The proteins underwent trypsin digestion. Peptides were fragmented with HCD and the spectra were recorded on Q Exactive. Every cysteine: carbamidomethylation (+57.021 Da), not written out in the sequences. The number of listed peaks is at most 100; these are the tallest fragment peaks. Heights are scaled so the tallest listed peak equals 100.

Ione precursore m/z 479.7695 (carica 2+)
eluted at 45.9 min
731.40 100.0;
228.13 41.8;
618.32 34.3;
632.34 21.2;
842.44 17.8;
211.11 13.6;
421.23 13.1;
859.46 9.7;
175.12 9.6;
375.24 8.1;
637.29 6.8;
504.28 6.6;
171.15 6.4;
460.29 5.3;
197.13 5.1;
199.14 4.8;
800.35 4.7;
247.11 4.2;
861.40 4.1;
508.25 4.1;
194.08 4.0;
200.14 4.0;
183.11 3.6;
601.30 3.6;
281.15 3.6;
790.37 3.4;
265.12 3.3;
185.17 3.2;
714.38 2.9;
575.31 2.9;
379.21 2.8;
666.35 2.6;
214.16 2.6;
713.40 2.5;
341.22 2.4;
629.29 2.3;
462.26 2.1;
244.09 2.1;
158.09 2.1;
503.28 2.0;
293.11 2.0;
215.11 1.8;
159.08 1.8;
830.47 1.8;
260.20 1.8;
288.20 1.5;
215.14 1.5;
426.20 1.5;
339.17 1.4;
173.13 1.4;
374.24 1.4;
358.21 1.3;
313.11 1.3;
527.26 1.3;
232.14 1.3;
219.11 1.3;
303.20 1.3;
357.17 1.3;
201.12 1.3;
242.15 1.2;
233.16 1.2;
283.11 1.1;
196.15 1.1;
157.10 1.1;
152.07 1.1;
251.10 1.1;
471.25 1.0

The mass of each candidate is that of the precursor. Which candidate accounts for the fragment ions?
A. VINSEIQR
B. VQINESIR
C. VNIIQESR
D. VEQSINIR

The answer is B. b and y ion matches: 3 for A, 9 for B, 3 for C and 4 for D.

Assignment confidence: 99%
Fragment matches: 158.09 y1-NH3 | 173.13 internal SI-CO | 175.12 y1 | 183.11 internal SI-H2O | 200.14 a2 | 201.12 internal SI | 211.11 b2-NH3 | 214.16 internal QI-CO | 228.13 b2 | 242.15 internal QI | 244.09 internal NE | 288.20 y2 | 339.17 internal INE-H2O | 341.22 b3 | 357.17 internal INE | 358.21 y3-NH3 | 375.24 y3 | 421.23 y7-H2O++ | 471.25 precursor-NH3++ | 504.28 y4 | 601.30 y5-NH3 | 618.32 y5 | 713.40 y6-H2O | 714.38 y6-NH3 | 731.40 y6 | 842.44 y7-NH3 | 859.46 y7
Apparently also in the isolation window: GTYEEFGR (2+), giving 159.08 b2 | 232.14 y2 | 379.21 y3 | 508.25 y4 | 637.29 y5 | 800.35 y6